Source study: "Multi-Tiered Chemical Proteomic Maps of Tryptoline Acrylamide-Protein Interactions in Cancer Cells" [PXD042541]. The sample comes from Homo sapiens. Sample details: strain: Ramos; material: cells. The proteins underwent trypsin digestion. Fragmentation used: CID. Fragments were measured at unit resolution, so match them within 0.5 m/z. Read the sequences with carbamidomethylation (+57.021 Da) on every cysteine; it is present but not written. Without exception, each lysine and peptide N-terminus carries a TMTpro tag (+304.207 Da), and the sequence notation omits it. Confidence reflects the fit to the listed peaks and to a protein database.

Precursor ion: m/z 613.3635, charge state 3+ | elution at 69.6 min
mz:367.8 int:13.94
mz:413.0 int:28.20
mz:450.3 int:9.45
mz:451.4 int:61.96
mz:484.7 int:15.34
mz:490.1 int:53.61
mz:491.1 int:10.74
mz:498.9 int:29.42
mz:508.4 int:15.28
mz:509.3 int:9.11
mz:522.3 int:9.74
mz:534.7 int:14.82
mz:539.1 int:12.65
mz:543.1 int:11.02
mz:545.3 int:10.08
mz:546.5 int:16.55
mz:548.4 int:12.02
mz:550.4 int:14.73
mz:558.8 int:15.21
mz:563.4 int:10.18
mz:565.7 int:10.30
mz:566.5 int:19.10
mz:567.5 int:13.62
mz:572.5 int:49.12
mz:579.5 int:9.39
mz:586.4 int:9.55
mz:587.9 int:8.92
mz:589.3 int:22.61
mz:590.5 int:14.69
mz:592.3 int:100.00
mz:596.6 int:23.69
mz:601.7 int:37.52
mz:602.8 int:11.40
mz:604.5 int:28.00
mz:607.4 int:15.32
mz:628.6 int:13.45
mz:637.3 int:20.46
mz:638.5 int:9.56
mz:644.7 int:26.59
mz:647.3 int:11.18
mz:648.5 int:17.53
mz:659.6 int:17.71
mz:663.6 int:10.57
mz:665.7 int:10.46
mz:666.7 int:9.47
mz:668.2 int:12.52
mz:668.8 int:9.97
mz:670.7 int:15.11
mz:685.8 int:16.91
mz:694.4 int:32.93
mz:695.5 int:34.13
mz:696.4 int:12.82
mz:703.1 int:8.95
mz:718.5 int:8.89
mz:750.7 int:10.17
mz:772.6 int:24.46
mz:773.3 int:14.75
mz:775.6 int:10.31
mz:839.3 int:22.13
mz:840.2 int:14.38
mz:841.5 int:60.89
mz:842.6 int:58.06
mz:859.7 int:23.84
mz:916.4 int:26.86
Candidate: QIILSHFEDK
Reliability: firm
Mods: only the fixed ones; Elemental formula: C72[13C]14H138N16[15N]4O23; Error: +5.0 ppm; Explained intensity: 34%; Cleavages seen: 8 of 9; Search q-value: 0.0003; Protein match: Bifunctional 3'-5' exonuclease/ATP-dependent helicase WRN (WRN, Q14191); Residues: 911-920; Species: Homo sapiens; Precursor neutral mass: 1837.069 Da; Stretches of unproven order: Q1-I2
Annotated peaks:
mz:367.8 int:13.94 ?
mz:413.0 int:28.20 ?
mz:450.3 int:9.45 ?
mz:451.4 int:61.96 y1
mz:484.7 int:15.34 ?
mz:490.1 int:53.61 b6-H2O^2 or y5^2
mz:491.1 int:10.74 ?
mz:498.9 int:29.42 b6^2
mz:508.4 int:15.28 ?
mz:509.3 int:9.11 ?
mz:522.3 int:9.74 ?
mz:534.7 int:14.82 ?
mz:539.1 int:12.65 ?
mz:543.1 int:11.02 ?
mz:545.3 int:10.08 ?
mz:546.5 int:16.55 b2
mz:548.4 int:12.02 y2-H2O
mz:550.4 int:14.73 ?
mz:558.8 int:15.21 ?
mz:563.4 int:10.18 ?
mz:565.7 int:10.30 ?
mz:566.5 int:19.10 y2
mz:567.5 int:13.62 ?
mz:572.5 int:49.12 b7^2
mz:579.5 int:9.39 ?
mz:586.4 int:9.55 ?
mz:587.9 int:8.92 ?
mz:589.3 int:22.61 ?
mz:590.5 int:14.69 ?
mz:592.3 int:100.00 ?
mz:596.6 int:23.69 ?
mz:601.7 int:37.52 ?
mz:602.8 int:11.40 ?
mz:604.5 int:28.00 ?
mz:607.4 int:15.32 ?
mz:628.6 int:13.45 ?
mz:637.3 int:20.46 ?
mz:638.5 int:9.56 ?
mz:644.7 int:26.59 ?
mz:647.3 int:11.18 ?
mz:648.5 int:17.53 ?
mz:659.6 int:17.71 b3
mz:663.6 int:10.57 ?
mz:665.7 int:10.46 ?
mz:666.7 int:9.47 ?
mz:668.2 int:12.52 ?
mz:668.8 int:9.97 ?
mz:670.7 int:15.11 ?
mz:685.8 int:16.91 ?
mz:694.4 int:32.93 b9^2
mz:695.5 int:34.13 y3
mz:696.4 int:12.82 y3+i
mz:703.1 int:8.95 ?
mz:718.5 int:8.89 ?
mz:750.7 int:10.17 ?
mz:772.6 int:24.46 b4
mz:773.3 int:14.75 ?
mz:775.6 int:10.31 ?
mz:839.3 int:22.13 ?
mz:840.2 int:14.38 ?
mz:841.5 int:60.89 ?
mz:842.6 int:58.06 y4
mz:859.7 int:23.84 b5
mz:916.4 int:26.86 ?